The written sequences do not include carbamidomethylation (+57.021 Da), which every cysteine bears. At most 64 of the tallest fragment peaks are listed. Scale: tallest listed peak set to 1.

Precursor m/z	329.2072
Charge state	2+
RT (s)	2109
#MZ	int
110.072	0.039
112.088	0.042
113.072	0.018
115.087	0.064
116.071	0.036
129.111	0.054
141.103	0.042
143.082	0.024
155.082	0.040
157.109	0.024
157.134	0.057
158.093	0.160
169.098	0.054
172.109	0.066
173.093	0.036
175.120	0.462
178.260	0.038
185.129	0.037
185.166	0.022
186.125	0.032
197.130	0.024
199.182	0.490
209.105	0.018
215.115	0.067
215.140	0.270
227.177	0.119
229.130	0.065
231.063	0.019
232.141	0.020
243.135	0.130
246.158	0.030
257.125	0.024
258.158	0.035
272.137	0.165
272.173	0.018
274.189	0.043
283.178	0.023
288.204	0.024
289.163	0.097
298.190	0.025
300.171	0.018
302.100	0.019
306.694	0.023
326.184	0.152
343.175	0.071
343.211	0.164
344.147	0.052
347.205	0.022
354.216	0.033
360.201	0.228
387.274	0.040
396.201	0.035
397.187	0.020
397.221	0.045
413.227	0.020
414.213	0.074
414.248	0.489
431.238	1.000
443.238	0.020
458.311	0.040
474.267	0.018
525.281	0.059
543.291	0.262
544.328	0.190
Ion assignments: {"y1": 175.120, "y2": 232.141, "y3": 289.163, "y4": 360.201, "y5": 431.238, "y6": 544.328, "b2": 227.177, "y1-H2O": 157.109, "y1-NH3": 158.093, "y2-NH3": 215.115, "y3-NH3": 272.137, "y4-NH3": 343.175, "y5-NH3": 414.213, "a2": 199.182, "internal AA-CO": 115.087, "internal AA": 143.082, "internal LA-CO": 157.134, "internal LA": 185.129, "internal AAGG": 257.125, "imm. R-NH3": 112.088}
Possible sequences:
* LLAAGGR, 95%
PTMs: none
Formula: C28H52N10O8
Calculated mass: 656.3970 Da
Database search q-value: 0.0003
Order not shown by the fragments: none

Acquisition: In terms of species, the sample is from Rhizobium etli CFN 42. The sample: strain: CFN42; material: bacteroids from root nodules; setting: symbiosis with Phaseolus vulgaris; time: 18 days post-inoculation. Protease: trypsin. Instrument and fragmentation method: LTQ, HCD.